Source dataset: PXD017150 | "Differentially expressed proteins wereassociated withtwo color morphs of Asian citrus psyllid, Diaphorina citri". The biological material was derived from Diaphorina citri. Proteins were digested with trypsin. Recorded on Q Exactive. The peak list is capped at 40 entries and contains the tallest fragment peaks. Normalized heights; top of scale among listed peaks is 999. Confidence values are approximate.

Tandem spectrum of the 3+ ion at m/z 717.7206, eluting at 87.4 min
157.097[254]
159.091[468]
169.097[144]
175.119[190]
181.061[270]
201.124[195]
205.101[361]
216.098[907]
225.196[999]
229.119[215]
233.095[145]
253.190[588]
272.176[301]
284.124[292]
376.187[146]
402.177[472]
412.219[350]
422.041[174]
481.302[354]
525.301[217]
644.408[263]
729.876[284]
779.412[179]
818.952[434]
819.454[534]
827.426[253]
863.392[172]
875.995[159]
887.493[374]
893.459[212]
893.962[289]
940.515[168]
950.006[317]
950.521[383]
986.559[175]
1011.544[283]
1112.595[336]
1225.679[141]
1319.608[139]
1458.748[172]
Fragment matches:
| m/z | ion |
|---|---|
| 827.426 | y6+ |
| 940.515 | y7+ |
| 1011.544 | y8+ |
| 1112.595 | y9+ |
| 1225.679 | y10+ |
| 818.952 | y14++ |
| 216.098 | b2+ |
| 402.177 | b3+ |
| 284.124 | internal-PAD |
| 412.219 | internal-PADK |
| 525.301 | internal-PADKL |
| 159.091 | W immonium |
| 819.454 | y14++ iso1 |
Best match: SQWLPADKLTALYQEFIK - 90%
PTMs: none
Elemental formula: C102H155N23O28
Theoretical neutral mass: 2150.1412 Da
Precursor error: -0.6 ppm
Explained intensity: 39%
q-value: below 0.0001
Protein: Enolase (LOC103518187, A0A3Q0JGQ6)
Protein positions: 284-301
Taxon: Diaphorina citri
Precursor neutral mass: 2150.140 Da